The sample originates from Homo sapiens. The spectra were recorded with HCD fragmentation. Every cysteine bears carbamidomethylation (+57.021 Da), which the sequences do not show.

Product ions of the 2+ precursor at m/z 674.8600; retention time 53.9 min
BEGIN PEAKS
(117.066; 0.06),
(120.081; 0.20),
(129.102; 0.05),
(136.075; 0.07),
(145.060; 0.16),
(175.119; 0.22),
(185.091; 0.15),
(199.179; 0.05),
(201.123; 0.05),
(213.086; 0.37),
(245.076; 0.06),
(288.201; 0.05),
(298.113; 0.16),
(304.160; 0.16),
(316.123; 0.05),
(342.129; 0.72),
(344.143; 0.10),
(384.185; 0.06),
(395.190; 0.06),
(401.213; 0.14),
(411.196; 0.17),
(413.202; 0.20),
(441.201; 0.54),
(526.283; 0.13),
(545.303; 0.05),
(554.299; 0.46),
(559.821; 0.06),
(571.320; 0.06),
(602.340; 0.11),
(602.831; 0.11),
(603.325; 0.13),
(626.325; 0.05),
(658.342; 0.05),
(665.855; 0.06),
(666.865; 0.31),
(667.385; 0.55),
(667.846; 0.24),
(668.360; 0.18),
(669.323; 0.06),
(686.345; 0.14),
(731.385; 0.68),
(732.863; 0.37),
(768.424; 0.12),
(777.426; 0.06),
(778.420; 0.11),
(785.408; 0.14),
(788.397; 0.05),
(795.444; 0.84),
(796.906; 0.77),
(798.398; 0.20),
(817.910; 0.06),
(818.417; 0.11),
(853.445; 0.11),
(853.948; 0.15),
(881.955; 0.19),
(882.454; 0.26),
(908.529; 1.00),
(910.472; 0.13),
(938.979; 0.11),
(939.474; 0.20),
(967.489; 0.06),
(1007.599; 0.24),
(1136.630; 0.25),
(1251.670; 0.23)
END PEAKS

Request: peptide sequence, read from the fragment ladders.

With a charge of 2+, the precursor at m/z 674.8600 amounts to 1347.705 Da as a neutral molecule.

y series, reading in from the C-terminus, initial value water plus a proton (19.018):
y1 175.119: +156.101 = R
y2 304.160: +129.041 = E
y4 554.299: +250.139 = perhaps H + L/I (order unknown)
y5 667.385: +113.086 = L/I
y6 795.444: +128.059 = Q
y7 908.529: +113.085 = L/I
y8 1007.599: +99.070 = V
y9 1136.630: +129.031 = E
y10 1251.670: +115.040 = D
What is left from the last y ion to MH+: 97.04 = P

Take a proton (1.007) as the start and read the b series from the N-terminus:
b2 213.086: +212.079 = perhaps D + P (order unknown)
b3 342.129: +129.043 = E
b4 441.201: +99.072 = V

Together the steps give PDEVLQL<gap 250.139>ER, with each open stretch written as its mass. L stands for leucine or isoleucine, which have the same mass.

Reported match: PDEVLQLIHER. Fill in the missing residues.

Gap 250.139 -> IH (250.143)
Its calculated mass is 1347.715 Da, and the precursor gives 1347.705.

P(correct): 99%
Annotated peaks:
| m/z | ion |
|---|---|
| 175.119 | y1 |
| 185.091 | a2 |
| 213.086 | b2 |
| 245.076 | int(DE) |
| 304.160 | y2 |
| 342.129 | b3 |
| 344.143 | int(DEV) |
| 413.202 | a4 |
| 441.201 | b4 |
| 554.299 | y4 |
| 559.821 | y9-H2O++ |
| 665.855 | precursor-H2O++ |
| 667.385 | y5 |
| 778.420 | y6-NH3 |
| 795.444 | y6 |
| 908.529 | y7 |
| 1007.599 | y8 |
| 1136.630 | y9 |
| 1251.670 | y10 |